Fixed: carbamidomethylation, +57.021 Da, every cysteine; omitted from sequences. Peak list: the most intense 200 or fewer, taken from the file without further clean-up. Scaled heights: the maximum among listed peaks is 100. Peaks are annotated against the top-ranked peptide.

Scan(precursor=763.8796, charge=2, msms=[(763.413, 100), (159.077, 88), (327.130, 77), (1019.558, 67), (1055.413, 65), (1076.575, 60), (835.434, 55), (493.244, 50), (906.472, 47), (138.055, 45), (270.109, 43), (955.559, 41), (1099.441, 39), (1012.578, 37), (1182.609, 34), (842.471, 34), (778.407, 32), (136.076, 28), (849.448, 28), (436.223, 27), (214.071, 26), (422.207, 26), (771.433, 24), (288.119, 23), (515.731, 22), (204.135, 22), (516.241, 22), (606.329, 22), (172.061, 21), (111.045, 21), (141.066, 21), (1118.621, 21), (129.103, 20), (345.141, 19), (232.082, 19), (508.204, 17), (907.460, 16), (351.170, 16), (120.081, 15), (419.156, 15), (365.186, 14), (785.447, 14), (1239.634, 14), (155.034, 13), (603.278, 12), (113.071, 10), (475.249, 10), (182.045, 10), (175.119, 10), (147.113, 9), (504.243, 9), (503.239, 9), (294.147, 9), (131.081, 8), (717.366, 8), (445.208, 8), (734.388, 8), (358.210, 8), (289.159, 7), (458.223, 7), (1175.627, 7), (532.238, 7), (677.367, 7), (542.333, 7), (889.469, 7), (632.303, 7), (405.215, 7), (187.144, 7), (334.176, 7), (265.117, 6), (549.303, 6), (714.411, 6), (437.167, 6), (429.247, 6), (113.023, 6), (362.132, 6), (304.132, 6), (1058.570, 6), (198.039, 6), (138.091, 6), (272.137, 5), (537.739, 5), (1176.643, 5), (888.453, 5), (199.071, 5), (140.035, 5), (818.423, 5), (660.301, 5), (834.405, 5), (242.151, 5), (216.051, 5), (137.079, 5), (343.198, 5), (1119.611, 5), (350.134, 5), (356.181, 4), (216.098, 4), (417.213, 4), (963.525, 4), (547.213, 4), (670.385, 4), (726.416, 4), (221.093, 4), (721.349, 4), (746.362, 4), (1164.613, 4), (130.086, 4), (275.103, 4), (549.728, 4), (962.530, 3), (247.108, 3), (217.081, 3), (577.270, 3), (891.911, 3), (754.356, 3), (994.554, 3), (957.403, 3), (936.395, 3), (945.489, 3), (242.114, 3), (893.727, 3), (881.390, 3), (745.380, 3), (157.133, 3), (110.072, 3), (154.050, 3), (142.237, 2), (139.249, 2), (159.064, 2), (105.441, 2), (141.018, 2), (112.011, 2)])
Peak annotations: -
Ranked matches: unidentified

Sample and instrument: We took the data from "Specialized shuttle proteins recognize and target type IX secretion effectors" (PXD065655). The biological source of the sample is Flavobacterium johnsoniae. Sample conditions: strain: CJ1827 (streptomycin-resistant derivative of ATCC 17061); material: cell lysate; medium: Casitone Yeast Extract (CYE); extract: anti-GFP co-immunoprecipitation after DSSO cross-linking. The protease used was trypsin. The experiment used Q Exactive Plus as its mass spectrometer. Fragment m/z values are singly charged equivalents where a charge could be assigned, and as recorded otherwise.